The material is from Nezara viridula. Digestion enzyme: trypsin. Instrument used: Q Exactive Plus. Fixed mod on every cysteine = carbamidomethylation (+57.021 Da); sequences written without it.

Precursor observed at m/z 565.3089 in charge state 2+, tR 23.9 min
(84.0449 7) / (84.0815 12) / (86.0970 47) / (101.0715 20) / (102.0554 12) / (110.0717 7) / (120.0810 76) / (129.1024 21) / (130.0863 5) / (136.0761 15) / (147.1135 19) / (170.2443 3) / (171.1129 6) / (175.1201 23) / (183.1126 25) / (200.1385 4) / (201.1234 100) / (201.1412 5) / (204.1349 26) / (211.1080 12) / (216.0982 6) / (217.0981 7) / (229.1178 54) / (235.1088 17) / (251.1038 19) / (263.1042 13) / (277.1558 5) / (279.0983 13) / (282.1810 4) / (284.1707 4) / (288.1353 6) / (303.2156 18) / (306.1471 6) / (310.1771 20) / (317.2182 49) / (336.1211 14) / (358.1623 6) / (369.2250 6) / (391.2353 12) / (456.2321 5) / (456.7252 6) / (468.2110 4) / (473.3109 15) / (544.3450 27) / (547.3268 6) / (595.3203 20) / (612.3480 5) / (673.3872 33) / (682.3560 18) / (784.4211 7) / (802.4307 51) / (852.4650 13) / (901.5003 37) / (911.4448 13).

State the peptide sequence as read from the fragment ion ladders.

The precursor, m/z 565.3089 with charge state 2+, has neutral mass 1128.603 Da.

The y series is read from the C-terminus and starts from water plus a proton (19.018):
y1 147.1135: +128.0957 = K
y2 204.1349: +57.0214 = G
y3 317.2182: +113.0833 = L/I
y ion 473.3109: +156.0927 = a gap, perhaps R, or G + V
y ion 544.3450: +71.0341 = A
y ion 673.3872: +129.0422 = E
y ion 802.4307: +129.0435 = E
y ion 901.5003: +99.0696 = V
Difference between MH+ and the last y ion: 228.11 = a gap, perhaps D + L/I, or E + V, or M + P

Reading, N- to C-terminus: [gap 228.11]VEEA[gap 156.0927]LGK (unresolved stretches are given as masses). L = Leu or Ile.

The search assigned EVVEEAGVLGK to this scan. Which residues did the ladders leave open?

228.11 Da is EV, whose residues add up to 228.111.
156.0927 Da is GV, whose residues add up to 156.090.
Its calculated mass is 1128.603 Da, and the precursor gives 1128.603.

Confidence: 0.99
Peak assignments:
y1: 147.1135
y2: 204.1349
y3: 317.2182
y5: 473.3109
y6: 544.3450
y7: 673.3872
y8: 802.4307
y9: 901.5003
b2: 229.1178
y1-H2O: 129.1024
y1-NH3: 130.0863
y8-H2O: 784.4211
b2-H2O: 211.1080
b3-H2O: 310.1771
a1: 102.0554
a2: 201.1234
internal LG: 171.1129
internal VEE: 358.1623
Imm-E-H2O: 84.0449
Imm-K-NH3: 84.0815
Imm-L/I: 86.0970